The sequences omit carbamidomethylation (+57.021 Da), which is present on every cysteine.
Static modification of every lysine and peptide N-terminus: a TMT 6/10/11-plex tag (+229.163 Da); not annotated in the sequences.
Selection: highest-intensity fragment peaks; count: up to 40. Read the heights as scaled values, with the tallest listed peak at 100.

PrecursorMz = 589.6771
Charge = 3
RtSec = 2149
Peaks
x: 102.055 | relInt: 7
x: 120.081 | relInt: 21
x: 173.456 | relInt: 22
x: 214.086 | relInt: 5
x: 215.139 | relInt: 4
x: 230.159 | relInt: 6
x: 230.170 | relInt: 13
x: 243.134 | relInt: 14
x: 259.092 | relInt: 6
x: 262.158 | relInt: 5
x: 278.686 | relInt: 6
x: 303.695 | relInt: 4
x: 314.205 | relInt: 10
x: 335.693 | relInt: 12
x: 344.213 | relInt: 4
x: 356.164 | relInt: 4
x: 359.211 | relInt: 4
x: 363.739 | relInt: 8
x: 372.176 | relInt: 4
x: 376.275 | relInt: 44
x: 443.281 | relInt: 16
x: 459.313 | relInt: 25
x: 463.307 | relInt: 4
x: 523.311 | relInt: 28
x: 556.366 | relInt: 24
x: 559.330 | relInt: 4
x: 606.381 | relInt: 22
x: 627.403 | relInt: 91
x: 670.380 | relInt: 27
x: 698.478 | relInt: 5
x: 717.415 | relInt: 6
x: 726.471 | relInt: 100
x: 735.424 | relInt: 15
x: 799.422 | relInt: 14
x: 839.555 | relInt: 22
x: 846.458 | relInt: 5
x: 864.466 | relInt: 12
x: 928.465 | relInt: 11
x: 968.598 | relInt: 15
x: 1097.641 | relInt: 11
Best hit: NVIAVLEEFM[Oxidation]K
Estimated probability: 99%
PTMs: oxidation on M10
Molecular formula: C75[13C]8H137N15[15N]2O22S
Mass error: +2.3 ppm
Cleavages seen: 10 of 10
From protein: Protein Njmu-R1 (C17orf75, Q9HAS0)
Protein positions: 379-389
Taxon: Homo sapiens
Neutral mass: 1766.009 Da
Peak labels:
102.055 immonium E
120.081 immonium F
215.139 internal LE-CO
230.159 y2-CH4SO++
230.170 intact tag
243.134 internal LE
259.092 internal EE
262.158 y2++
303.695 y3-CH4SO++
335.693 y3++
344.213 b1+
372.176 internal LEE
376.275 y1+
443.281 b2+
459.313 y2-CH4SO+
523.311 y2+
556.366 b3+
606.381 y3-CH4SO+
627.403 b4+
670.380 y3+
698.478 a5+
726.471 b5+
735.424 y4-CH4SO+
799.422 y4+
839.555 b6+
864.466 y5-CH4SO+
928.465 y5+
968.598 b7+
1097.641 b8+

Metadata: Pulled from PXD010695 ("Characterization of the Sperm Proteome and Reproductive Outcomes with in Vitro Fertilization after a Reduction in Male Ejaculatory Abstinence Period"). Sample: Homo sapiens. The sample: material: sperm from semen; clinical group: normal. Proteolytic enzyme: trypsin. Data were collected with HCD fragmentation on Orbitrap Fusion.